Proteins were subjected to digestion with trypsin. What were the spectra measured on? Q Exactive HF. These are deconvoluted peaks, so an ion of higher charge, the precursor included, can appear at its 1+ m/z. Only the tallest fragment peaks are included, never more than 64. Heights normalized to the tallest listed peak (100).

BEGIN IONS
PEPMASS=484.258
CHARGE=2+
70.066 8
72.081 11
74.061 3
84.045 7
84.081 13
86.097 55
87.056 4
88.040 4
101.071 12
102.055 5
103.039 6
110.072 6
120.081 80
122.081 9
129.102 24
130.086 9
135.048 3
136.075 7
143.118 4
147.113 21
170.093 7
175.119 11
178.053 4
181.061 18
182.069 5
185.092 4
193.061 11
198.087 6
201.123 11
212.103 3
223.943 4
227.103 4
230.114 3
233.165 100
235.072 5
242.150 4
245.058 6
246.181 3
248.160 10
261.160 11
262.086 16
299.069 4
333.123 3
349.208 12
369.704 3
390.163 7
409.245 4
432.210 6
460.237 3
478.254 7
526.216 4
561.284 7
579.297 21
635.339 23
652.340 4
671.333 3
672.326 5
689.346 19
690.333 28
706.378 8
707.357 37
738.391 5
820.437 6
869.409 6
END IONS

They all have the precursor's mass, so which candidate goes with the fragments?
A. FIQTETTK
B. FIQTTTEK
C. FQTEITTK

A, that is, FIQTETTK. For the b and y ions, the match counts are 8 for A, 6 for B and 4 for C.

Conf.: 99%
Peak identities: 147.113 -> y1 | 248.160 -> y2 | 349.208 -> y3 | 478.254 -> y4 | 579.297 -> y5 | 707.357 -> y6 | 820.437 -> y7 | 261.160 -> b2 | 129.102 -> y1-H2O | 130.086 -> y1-NH3 | 460.237 -> y4-H2O | 561.284 -> y5-H2O | 689.346 -> y6-H2O | 690.333 -> y6-NH3 | 233.165 -> a2 | 212.103 -> internal QT-H2O | 230.114 -> internal QT | 242.150 -> internal IQ | 74.061 -> imm. T | 84.045 -> imm. E-H2O | 84.081 -> imm. K-NH3 | 86.097 -> imm. L/I | 101.071 -> imm. Q | 102.055 -> imm. E | 120.081 -> imm. F